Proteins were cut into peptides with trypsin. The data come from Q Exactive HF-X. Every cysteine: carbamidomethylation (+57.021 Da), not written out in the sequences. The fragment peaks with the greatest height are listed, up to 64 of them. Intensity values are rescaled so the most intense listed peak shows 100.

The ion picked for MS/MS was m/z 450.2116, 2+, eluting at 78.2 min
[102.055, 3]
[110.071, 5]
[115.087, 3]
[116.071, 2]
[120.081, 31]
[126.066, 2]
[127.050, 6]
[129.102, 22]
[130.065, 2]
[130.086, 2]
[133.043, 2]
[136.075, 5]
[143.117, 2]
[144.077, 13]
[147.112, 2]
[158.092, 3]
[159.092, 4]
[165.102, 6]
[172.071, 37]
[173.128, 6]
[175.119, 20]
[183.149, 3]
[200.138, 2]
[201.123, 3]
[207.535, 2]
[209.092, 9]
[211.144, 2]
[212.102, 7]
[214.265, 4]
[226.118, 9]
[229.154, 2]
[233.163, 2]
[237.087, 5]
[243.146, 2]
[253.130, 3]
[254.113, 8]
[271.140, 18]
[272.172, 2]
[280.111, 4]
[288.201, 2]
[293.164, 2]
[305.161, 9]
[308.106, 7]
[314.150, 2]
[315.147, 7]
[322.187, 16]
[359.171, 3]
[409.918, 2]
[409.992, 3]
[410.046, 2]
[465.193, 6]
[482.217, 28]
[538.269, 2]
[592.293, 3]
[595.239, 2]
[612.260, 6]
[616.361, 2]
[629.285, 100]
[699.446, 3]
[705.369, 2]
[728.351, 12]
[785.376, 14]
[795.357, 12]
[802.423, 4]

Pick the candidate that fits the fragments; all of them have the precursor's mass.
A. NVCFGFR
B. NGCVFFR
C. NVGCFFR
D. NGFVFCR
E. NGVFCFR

Candidate E, NGVFCFR. The b and y ions that match come to 3 for A, 5 for B, 6 for C, 5 for D and 9 for E.

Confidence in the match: very strong, 99%
Peak annotations:
* 629.29 = y4
* 172.07 = b2
* 120.08 = immonium F
* 482.22 = y3
* 175.12 = y1
* 271.14 = b3
* 322.19 = y2
* 785.38 = y6
* 144.08 = a2
* 728.35 = y5
* 305.16 = y2-17
* 254.11 = b3-17
* 308.11 = internal-FC
* 315.15 = y4^2+
* 465.19 = y3-17
* 612.26 = y4-17
* 280.11 = internal-FC-28
* 253.13 = b3-18
* 158.09 = y1-17
* 133.04 = immonium C(cam)
* 243.15 = a3